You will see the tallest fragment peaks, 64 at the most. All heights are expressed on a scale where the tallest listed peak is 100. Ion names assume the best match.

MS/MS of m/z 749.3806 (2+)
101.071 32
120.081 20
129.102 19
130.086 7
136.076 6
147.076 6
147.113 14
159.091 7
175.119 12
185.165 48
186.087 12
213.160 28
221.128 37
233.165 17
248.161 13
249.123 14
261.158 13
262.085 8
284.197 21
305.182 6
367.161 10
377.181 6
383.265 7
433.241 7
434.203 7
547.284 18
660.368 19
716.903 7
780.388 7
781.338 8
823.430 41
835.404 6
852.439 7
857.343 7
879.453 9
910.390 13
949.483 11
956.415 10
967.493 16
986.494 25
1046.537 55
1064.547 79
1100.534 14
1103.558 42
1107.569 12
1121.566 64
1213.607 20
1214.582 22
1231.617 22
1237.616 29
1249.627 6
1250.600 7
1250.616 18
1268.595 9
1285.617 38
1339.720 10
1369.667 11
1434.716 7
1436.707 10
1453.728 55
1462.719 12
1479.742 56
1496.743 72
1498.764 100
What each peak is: 185.165 a2, 823.430 y7, 1285.617 y11, 101.071 Imm-Q, 213.160 b2, 986.494 y8, 1214.582 y10, 284.197 b3, 660.368 y6, 129.102 y1-H2O, 547.284 y5, 147.113 y1, 1100.534 y9, 1268.595 y11-NH3, 433.241 y4, 130.086 y1-NH3, 136.076 Imm-Y, 305.182 y3
Candidate peptides: {"LVANNYYLNQSAK": "90%"}
Elemental formula: C67H104N18O21
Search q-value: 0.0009
Precursor neutral mass: 1496.747 Da
Order not fixed by the main ion series: L1-V2, S11-A12

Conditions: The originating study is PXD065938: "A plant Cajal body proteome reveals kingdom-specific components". The sample is from Nicotiana benthamiana. Protease for the digest: trypsin. Charge deconvolution was applied to those fragments whose charge was readable.